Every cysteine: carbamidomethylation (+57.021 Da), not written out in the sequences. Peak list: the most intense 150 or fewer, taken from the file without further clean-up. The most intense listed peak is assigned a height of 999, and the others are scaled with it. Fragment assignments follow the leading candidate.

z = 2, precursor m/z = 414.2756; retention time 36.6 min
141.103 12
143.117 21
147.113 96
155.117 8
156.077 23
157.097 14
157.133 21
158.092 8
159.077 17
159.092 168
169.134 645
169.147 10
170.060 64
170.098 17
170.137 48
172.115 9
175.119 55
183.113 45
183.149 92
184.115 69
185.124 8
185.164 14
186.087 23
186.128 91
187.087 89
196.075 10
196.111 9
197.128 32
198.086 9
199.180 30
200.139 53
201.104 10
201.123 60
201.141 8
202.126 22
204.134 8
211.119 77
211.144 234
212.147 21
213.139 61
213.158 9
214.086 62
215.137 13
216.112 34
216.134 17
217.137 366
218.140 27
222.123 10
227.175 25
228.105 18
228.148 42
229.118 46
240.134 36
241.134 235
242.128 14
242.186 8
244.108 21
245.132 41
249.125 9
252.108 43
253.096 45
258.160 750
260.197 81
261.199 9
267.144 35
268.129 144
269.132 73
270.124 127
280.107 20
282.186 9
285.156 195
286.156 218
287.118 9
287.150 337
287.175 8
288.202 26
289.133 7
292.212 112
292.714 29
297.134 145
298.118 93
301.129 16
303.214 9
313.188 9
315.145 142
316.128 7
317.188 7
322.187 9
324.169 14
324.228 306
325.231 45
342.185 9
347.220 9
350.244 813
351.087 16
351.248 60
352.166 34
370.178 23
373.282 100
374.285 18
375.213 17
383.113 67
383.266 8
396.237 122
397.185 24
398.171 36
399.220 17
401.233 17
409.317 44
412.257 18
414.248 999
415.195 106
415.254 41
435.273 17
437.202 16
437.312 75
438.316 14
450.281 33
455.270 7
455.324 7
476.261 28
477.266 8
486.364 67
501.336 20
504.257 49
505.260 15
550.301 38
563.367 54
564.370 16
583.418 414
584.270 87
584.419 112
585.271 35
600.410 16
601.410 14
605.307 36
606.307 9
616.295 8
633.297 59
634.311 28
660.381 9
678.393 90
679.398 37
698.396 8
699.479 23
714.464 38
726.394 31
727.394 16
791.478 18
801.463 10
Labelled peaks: 147.11 [y1], 260.20 [y2], 373.28 [y3], 486.36 [y4], 583.42 [y5], 292.21 [y5^2], 714.46 [y6], 245.13 [b2], 342.19 [b3], 455.27 [b4], 242.19 [y2-18], 217.14 [a2], 218.14 [a2 isotope], 261.20 [y2 isotope], 292.71 [y5^2 isotope], 374.29 [y3 isotope], 584.42 [y5 isotope]
Sequences that fit:
1. LMPLLLK (very high)
Modified residues: none
Calculated monoisotopic mass: 826.5350 Da
Precursor mass error: +1.9 ppm
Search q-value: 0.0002
Precursor neutral mass: 826.537 Da
Residues whose order the peaks leave open: none

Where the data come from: The sample originates from Arabidopsis thaliana. The sample: strain: Columbia-0; material: germinating seeds; genotype: wild type; extract: total protein, chloroform/methanol precipitation, tryptic digest. Protease: trypsin. For these measurements the instrument was Q Exactive HF and fragmentation was done by HCD.